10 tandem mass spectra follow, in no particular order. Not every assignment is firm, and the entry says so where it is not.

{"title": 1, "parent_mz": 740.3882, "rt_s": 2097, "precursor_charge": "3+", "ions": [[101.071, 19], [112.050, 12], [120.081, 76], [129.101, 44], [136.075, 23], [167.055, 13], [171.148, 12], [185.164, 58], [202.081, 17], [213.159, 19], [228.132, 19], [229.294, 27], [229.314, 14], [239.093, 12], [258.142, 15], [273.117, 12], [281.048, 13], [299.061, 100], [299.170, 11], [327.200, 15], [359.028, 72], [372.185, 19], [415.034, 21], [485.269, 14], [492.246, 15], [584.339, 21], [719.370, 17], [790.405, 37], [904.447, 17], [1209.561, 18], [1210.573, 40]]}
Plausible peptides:
#1 LVNSAVVQAQGTFNAQVDVMK 90%
Matched intensity: 50%
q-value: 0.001
Ion assignments: 101.07 is Q immonium, 120.08 is F immonium, 129.10 is y1-H2O, 185.16 is a2, 213.16 is b2, 258.14 is internal-SAV, 273.12 is internal-NSA, 299.17 is internal-VQA, 327.20 is b3, 372.19 is internal-VNSA, 485.27 is b5, 492.25 is y4, 584.34 is b6, 719.37 is y6, 790.41 is y7, 904.45 is y8

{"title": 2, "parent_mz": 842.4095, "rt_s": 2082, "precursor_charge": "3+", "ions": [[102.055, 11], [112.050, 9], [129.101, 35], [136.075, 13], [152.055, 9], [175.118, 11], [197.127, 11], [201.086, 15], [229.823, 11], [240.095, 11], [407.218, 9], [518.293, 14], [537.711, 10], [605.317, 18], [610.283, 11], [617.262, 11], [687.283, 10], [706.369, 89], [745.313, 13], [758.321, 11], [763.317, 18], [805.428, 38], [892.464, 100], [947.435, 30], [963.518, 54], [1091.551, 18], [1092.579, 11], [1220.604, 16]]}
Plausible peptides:
#1 ISDM[Oxidation]ATQIASAAEEQASVTSEITR 90%
Matched intensity: 74%
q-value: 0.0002
Ion assignments: 102.06 is E immonium, 175.12 is y1, 201.09 is internal-AE, 518.29 is y4, 605.32 is y5, 617.26 is b6-H2O, 706.37 is y6, 745.31 is b7-H2O, 763.32 is b7, 805.43 is y7, 892.46 is y8, 947.44 is b9, 963.52 is y9, 1091.55 is y10, 1220.60 is y11

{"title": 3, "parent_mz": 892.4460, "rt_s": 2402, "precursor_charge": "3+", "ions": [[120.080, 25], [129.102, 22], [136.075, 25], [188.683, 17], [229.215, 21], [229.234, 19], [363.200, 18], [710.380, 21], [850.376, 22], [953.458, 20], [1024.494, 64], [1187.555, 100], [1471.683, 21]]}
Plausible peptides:
#1 AFIM[Oxidation]DNAAVVGVGNIYANESLFTSR 90%
Matched intensity: 80%
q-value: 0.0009
Ion assignments: 120.08 is F immonium, 136.08 is Y immonium, 363.20 is y3, 710.38 is y6, 850.38 is b8, 953.46 is y8, 1024.49 is y9, 1187.56 is y10, 1471.68 is y13

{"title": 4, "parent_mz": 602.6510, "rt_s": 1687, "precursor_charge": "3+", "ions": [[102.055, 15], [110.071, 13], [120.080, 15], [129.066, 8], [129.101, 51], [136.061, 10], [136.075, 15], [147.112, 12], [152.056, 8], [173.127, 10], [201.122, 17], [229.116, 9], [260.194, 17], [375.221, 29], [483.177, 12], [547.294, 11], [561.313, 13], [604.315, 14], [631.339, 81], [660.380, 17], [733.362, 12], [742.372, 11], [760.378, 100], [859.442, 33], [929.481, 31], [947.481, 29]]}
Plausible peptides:
#1 IPAHAAVGETVEGAQDLK 90%
Matched intensity: 84%
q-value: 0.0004
Ion assignments: 102.06 is E immonium, 110.07 is H immonium, 129.07 is internal-GA, 129.10 is y1-H2O, 147.11 is y1, 201.12 is b4-H2O^2+, 229.12 is internal-VE, 260.19 is y2, 375.22 is y3, 547.29 is internal-PAHAAV, 561.31 is b6, 631.34 is y6, 660.38 is b7, 742.37 is y7-H2O, 760.38 is y7, 859.44 is y8, 929.48 is b10-H2O, 947.48 is b10

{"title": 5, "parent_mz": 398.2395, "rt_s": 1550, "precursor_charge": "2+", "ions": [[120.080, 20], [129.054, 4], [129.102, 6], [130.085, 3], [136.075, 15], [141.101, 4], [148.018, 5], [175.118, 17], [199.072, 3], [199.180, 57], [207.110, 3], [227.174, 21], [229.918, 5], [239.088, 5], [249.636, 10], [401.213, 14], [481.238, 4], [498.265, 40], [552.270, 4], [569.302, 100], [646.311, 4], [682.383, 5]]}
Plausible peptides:
#1 LIIDHGK 70%
Ion assignments: 129.10 is y1-H2O, 130.09 is y1-NH3, 199.18 is a2, 227.17 is b2, 552.27 is y5-NH3, 569.30 is y5, 682.38 is y6

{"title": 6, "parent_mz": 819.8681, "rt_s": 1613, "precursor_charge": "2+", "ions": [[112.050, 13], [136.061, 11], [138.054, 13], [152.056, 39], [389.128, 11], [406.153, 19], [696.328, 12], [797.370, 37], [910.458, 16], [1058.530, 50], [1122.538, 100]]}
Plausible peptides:
#1 TGDDQPDLTSTVM[Oxidation]SR 90%
Matched intensity: 55%
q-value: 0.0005
Ion assignments: 389.13 is b4, 696.33 is y6, 797.37 is y7, 910.46 is y8, 1122.54 is y10

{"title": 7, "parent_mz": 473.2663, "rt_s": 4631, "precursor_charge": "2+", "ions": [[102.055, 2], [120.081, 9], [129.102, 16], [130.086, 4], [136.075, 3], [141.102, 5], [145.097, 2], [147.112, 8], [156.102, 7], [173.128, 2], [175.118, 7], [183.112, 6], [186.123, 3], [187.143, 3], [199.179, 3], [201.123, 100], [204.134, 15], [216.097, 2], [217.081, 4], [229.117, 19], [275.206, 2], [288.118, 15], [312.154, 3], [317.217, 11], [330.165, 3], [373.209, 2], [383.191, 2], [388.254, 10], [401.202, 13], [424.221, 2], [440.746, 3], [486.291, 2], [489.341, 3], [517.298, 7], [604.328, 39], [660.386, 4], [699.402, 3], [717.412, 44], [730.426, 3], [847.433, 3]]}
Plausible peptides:
#1 DIISEALGK 99%
Matched intensity: 81%
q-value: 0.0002
Ion assignments: 102.06 is E immonium, 129.10 is y1-H2O, 130.09 is y1-NH3, 147.11 is y1, 186.12 is y2-H2O, 201.12 is a2, 204.13 is y2, 217.08 is internal-SE, 229.12 is b2, 288.12 is internal-SEA, 312.15 is internal-ISE-H2O, 317.22 is y3, 330.17 is internal-ISE, 388.25 is y4, 401.20 is internal-ISEA, 517.30 is y5, 604.33 is y6, 699.40 is y7-H2O, 717.41 is y7

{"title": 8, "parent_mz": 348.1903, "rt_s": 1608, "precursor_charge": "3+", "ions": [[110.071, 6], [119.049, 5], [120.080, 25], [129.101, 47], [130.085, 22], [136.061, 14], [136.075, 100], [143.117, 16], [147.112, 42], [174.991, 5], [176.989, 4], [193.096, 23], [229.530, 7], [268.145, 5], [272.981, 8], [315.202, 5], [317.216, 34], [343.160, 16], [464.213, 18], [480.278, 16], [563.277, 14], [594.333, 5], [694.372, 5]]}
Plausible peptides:
#1 GYKDVYGIK 99%
Matched intensity: 73%
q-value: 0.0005
Ion assignments: 129.10 is y1-H2O, 130.09 is y1-NH3, 136.08 is Y immonium, 147.11 is y1, 193.10 is a2, 317.22 is y3, 464.21 is b4, 480.28 is y4, 563.28 is b5, 694.37 is y6

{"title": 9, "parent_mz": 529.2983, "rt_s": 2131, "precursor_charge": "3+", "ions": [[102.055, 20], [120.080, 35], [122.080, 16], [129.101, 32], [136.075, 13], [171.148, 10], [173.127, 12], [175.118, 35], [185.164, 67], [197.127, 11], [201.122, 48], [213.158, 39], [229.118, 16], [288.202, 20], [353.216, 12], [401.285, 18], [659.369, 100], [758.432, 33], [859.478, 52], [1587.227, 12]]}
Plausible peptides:
#1 LVVEQSATVEEIIR 99%
Matched intensity: 76%
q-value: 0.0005
Ion assignments: 102.06 is E immonium, 173.13 is internal-TV-CO, 175.12 is y1, 185.16 is a2, 201.12 is internal-TV, 213.16 is b2, 229.12 is internal-VE, 288.20 is y2, 401.29 is y3, 659.37 is y5, 758.43 is y6, 859.48 is y7

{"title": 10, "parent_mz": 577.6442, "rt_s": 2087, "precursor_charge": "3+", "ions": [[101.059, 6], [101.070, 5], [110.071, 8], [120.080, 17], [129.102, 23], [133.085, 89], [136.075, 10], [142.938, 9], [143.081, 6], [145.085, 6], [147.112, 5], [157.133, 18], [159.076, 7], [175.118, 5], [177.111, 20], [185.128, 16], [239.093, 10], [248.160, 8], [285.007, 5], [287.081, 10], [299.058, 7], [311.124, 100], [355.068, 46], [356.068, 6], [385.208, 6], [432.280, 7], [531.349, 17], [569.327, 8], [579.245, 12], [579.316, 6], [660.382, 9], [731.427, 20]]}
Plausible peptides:
#1 ALELAAASSDAAEVAITK 90%
Matched intensity: 24%
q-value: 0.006
Ion assignments: 129.10 is y1-H2O, 147.11 is y1, 157.13 is a2, 185.13 is b2, 248.16 is y2, 385.21 is internal-ELAA, 432.28 is y4, 531.35 is y5, 569.33 is b6, 731.43 is y7

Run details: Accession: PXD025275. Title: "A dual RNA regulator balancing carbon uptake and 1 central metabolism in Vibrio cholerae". The sample was obtained from Vibrio cholerae O1 biovar El Tor str. N16961. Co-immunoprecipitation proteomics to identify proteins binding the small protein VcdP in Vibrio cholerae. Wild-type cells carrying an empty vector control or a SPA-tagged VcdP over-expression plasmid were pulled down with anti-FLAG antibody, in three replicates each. Recorded for this sample: material: cell lysate immunoprecipitate; genotype: wild type with SPA-tagged vcdP over-expression plasmid; treatment: anti-FLAG pull-down; medium: LB; time: mid-log phase. Digested with trypsin. Fragmentation was carried out by HCD, with Q Exactive Plus as the instrument.